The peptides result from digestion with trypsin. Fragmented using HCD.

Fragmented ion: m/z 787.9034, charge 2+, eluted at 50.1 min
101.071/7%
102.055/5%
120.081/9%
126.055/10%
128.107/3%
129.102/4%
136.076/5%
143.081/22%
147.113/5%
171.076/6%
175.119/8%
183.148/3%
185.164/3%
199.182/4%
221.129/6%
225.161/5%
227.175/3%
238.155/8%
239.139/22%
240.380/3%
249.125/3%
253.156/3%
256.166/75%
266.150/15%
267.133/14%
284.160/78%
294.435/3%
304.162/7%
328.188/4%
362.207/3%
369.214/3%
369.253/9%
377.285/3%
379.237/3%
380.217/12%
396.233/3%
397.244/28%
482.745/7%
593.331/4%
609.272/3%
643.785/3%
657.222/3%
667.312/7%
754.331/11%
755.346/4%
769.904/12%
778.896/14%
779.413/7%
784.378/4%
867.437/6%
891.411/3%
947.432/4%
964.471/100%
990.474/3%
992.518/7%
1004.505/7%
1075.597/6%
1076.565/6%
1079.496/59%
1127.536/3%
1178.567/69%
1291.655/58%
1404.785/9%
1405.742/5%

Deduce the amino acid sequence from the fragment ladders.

Precursor m/z = 787.9034, charge = 2+, neutral mass = 1573.792 Da.

y ions in order from the C-terminus, measured from water plus a proton (19.018):
y1 175.119: +156.101 = R
y2 304.162: +129.043 = E
y? 667.312: +363.150 = a stretch of undetermined residues
y? 754.331: +87.019 = S
y? 964.471: +210.140 = maybe L/I + P; order not shown
y? 1079.496: +115.025 = D
y? 1178.567: +99.071 = V
y? 1291.655: +113.088 = L/I
From the final y ion to the full peptide (MH+): 283.14 = maybe P + W; order not shown

b series (read from the N-terminus; start 1.007, a proton):
b1 171.076: +170.069 = Q with the terminal +42.01
b2 284.160: +113.084 = L/I
b3 397.244: +113.084 = L/I

Combined: (ac)-QLLVD[gap 210.140]S[gap 363.150]ER. These steps give only the mass of each gap. Leu and Ile weigh the same, so both are written L.

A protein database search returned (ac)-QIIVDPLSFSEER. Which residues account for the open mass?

PL accounts for the 210.140 gap (calc. 210.137).
FSE accounts for the 363.150 gap (calc. 363.143).
Its calculated mass is 1573.799 Da, and the precursor gives 1573.792.

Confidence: near certain
Labelled peaks:
ion	m/z
y(1)	175.12
y(2)	304.16
y(5)	667.31
y(6)	754.33
y(8)	964.47
y(8)(2+)	482.75
y(9)	1079.50
y(10)	1178.57
y(11)	1291.66
b(1)	171.08
b(2)	284.16
b(3)	397.24
b(2)-H2O	266.15
b(2)-NH3	267.13
b(3)-H2O	379.24
b(3)-NH3	380.22
b(5)-H2O	593.33
a(1)	143.08
a(2)	256.17
a(3)	369.25
precursor-H2O(2+)	778.90
internal II-CO	199.18
internal II	227.18
internal IVD	328.19
immonium Q	101.07
immonium E	102.06
immonium F	120.08